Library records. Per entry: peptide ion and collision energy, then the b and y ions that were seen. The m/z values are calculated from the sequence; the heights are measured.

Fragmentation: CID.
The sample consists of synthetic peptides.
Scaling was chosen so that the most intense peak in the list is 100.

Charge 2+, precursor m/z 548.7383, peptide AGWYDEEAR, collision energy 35
1025.432;3 = y(8)
968.411;5 = y(7)
922.358;4 = b(8)
851.321;6 = b(7)
782.332;87 = y(6)
722.278;3 = b(6)
619.268;72 = y(5)
593.235;11 = b(5)
513.220;11 = y(8)^2
504.241;21 = y(4)
484.709;100 = y(7)^2
478.208;15 = b(4)
375.199;10 = y(3)
315.145;30 = b(3)
246.156;10 = y(2)
175.119;3 = y(1)

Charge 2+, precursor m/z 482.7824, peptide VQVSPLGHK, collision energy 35
865.489;1 = y(8)
818.452;4 = b(8)
737.430;100 = y(7)
638.362;49 = y(6)
624.372;1 = b(6)
551.330;16 = y(5)
454.277;9 = y(4)
433.248;11 = y(8)^2
414.235;4 = b(4)
409.730;1 = b(8)^2
369.219;3 = y(7)^2
341.193;3 = y(3)
327.203;14 = b(3)
284.172;1 = y(2)
228.134;52 = b(2)
147.113;1 = y(1)

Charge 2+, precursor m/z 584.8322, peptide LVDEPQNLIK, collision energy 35
1055.573;3 = y(9)
1022.552;18 = b(9)
956.505;100 = y(8)
909.468;6 = b(8)
841.478;11 = y(7)
712.435;60 = y(6)
682.341;3 = b(6)
554.282;2 = b(5)
528.290;11 = y(9)^2
487.324;5 = y(4)
457.229;23 = b(4)
373.281;3 = y(3)
356.721;3 = y(6)^2
328.187;11 = b(3)
260.197;5 = y(2)
213.160;20 = b(2)

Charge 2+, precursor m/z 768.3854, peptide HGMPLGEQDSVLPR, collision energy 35
1398.705;7 = y(13)
1341.683;12 = y(12)
1264.599;8 = b(12)
1210.643;100 = y(11)
1151.515;4 = b(11)
1113.590;3 = y(10)
1052.447;1 = b(10)
1000.506;16 = y(9)
965.415;18 = b(9)
943.484;4 = y(8)
850.388;2 = b(8)
814.442;8 = y(7)
722.329;6 = b(7)
699.856;3 = y(13)^2
686.383;4 = y(6)
671.345;36 = y(12)^2
605.825;16 = y(11)^2
593.286;3 = b(6)
571.356;29 = y(5)
536.265;4 = b(5)
484.324;2 = y(4)
385.256;6 = y(3)
326.128;19 = b(3)
272.172;6 = y(2)

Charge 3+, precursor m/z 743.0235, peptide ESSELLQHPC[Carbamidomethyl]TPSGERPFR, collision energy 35
1049.510;2 = y(18)^2
1026.976;3 = b(18)^2
1005.994;15 = y(17)^2
962.478;8 = y(16)^2
924.442;17 = b(8)
897.957;23 = y(15)^2
841.415;57 = y(14)^2
787.383;3 = b(7)
784.873;46 = y(13)^2
733.833;14 = b(13)^2
720.844;100 = y(12)^2
690.317;2 = b(12)^2
659.325;4 = b(6)
652.314;81 = y(11)^2
641.790;8 = b(11)^2
603.788;3 = y(10)^2
575.341;2 = y(4)
546.241;3 = b(5)
523.773;3 = y(9)^2
511.251;2 = b(9)^2
473.249;9 = y(8)^2
433.157;2 = b(4)
419.240;3 = y(3)
288.174;3 = y(4)^2

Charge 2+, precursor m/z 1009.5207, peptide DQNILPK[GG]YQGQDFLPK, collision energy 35
1774.876;7 = b(14)
1661.792;2 = b(13)
1660.906;1 = y(13)
1547.822;19 = y(12)
1514.723;2 = b(12)
1434.738;100 = y(11)
1399.696;1 = b(11)
1337.685;2 = y(10)
1214.616;1 = b(9)
1095.547;12 = y(9)
1086.558;2 = b(8)
952.007;8 = y(15)^2
932.484;6 = y(8)
923.495;3 = b(7)
887.978;3 = y(14)^2
831.400;2 = b(13)^2
830.956;1 = y(13)^2
804.425;9 = y(7)
774.414;11 = y(12)^2
717.872;24 = y(11)^2
619.345;2 = y(5)
584.304;15 = b(5)
504.318;5 = y(4)
471.220;20 = b(4)
358.136;9 = b(3)
357.250;2 = y(3)